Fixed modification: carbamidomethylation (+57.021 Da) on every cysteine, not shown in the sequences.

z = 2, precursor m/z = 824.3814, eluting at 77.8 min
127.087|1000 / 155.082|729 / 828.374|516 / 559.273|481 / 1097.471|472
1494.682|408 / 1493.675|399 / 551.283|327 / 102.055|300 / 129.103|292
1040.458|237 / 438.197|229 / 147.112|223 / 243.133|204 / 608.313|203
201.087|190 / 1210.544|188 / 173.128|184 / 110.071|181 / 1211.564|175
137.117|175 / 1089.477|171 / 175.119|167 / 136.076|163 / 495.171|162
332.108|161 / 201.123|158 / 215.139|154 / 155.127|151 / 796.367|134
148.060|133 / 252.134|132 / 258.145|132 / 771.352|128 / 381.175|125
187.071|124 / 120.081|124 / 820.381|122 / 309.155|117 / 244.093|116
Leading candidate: GPPGELGPDGPDGPEEK (prob. 0.98)
Matched intensity: 76%
Organism: Homo sapiens
Observed mass: 1646.748 Da
Order not shown by the fragments: G1-P2, P8-D9, P11-D12, G13-E16
Fragment ions:
  102.055 immonium E
  127.087 a2
  129.103 y1-H2O
  147.112 y1
  155.082 b2
  187.071 int. GE
  215.139 int. EL-CO
  243.133 int. EL
  252.134 b3
  258.145 y2-H2O
  309.155 b4
  381.175 int. PPGE
  438.197 b5
  551.283 b6
  559.273 y5
  608.313 b7
  771.352 y7
  820.381 b9
  828.374 y8
  1040.458 y10
  1089.477 b12
  1097.471 y11
  1210.544 y12
  1493.675 y15
  1494.682 y15+i

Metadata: The sample is from Homo sapiens. Conditions of this sample: material: formalin-fixed paraffin-embedded tumor tissue; clinical group: diffuse large B-cell lymphoma; mixed: patient tumor and super-SILAC cell line standard; extract: tryptic peptides, strong anion exchange fractionation. The fragmentation method was HCD.